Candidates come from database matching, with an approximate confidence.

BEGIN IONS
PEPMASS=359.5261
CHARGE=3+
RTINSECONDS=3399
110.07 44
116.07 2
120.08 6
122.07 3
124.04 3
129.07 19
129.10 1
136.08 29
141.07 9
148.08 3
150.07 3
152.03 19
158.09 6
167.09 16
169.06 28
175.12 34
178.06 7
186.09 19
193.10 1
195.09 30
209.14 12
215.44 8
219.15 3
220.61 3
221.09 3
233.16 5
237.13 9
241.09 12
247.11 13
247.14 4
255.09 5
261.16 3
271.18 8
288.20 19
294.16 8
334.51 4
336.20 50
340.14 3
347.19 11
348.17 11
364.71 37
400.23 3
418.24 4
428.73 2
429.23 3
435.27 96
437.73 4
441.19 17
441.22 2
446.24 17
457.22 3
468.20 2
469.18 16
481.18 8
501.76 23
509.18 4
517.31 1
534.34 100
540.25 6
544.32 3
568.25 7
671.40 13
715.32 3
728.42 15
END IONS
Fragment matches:
H immonium	110.07
F immonium	120.08
Y immonium	136.08
a2	158.09
internal GH-CO	167.09
b2-NH3	169.06
y1	175.12
b2	186.09
internal YG-CO	193.10
internal GH	195.09
internal HV-CO	209.14
internal VF-CO	219.15
internal YG	221.09
internal FI-CO	233.16
internal HV	237.13
internal VF	247.14
internal FI	261.16
y2-NH3	271.18
y2	288.20
internal GHV	294.16
y5 2+	336.20
y6 2+	364.71
y3-NH3	418.24
y3	435.27
y7-NH3 2+	437.73
internal GHVF	441.22
y7 2+	446.24
internal YGHV	457.22
y8-NH3 2+	501.76
y4-NH3	517.31
y4	534.34
y5	671.40
y6	728.42
Peptide call: GQYGHVFIR (prob. 0.99)
Chemical formula: C50H73N15O12
Calculated mass: 1075.5563 Da
Intensity explained: 75%
Bonds covered: 7 of 8
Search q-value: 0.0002
Source protein: Elongation factor G (fusA, B9L7K0)
Residues: 505-513
Neutral mass: 1075.556 Da
Residues whose order the peaks leave open: G1-Q2

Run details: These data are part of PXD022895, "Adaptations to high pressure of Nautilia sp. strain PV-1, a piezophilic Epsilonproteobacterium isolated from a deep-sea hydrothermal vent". The biological source of the sample is Nautilia sp. PV-1. Sample details: strain: PV-1; material: cells; genome: NZ_CP026530. The peptides result from digestion with trypsin. Mass spectrometer: Q Exactive HF.